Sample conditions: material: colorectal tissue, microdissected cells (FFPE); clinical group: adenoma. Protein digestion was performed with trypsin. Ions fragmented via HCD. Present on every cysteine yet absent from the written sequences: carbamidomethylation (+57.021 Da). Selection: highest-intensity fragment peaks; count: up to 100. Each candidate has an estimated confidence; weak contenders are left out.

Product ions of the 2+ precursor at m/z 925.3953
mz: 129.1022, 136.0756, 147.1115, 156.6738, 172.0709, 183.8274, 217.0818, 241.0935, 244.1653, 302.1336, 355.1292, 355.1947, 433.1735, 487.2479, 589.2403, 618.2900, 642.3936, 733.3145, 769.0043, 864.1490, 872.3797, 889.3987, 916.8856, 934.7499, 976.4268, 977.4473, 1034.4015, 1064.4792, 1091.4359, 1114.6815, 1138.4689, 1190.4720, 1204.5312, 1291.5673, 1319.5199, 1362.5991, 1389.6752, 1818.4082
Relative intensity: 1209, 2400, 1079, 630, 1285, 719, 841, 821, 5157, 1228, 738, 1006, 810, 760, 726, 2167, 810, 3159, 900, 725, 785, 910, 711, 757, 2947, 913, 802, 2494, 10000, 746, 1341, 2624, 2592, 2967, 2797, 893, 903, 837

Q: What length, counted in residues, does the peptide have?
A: Residues: 18.

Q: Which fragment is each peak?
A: 147.11 (y1 +K); 244.17 (y2 +P); 487.25 (y4 +NE); 618.29 (y5 +M); 733.31 (y6 +D); 889.40 (y8 +GV); 976.43 (y9 +S); 1091.44 (y10 +D); 1204.53 (y11 +L); 1291.57 (y12 +S); 1362.60 (y13 +A); 172.07 (b2 +NG); 129.10 (y1-H2O); 355.19 (y3-H2O); 872.38 (y8-NH3); 241.09 (b3-H2O); 355.13 (b4-H2O); 916.89 (precursor-NH3++)

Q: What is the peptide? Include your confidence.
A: NGSNDASLDSGVDMNEPK
How sure: 99%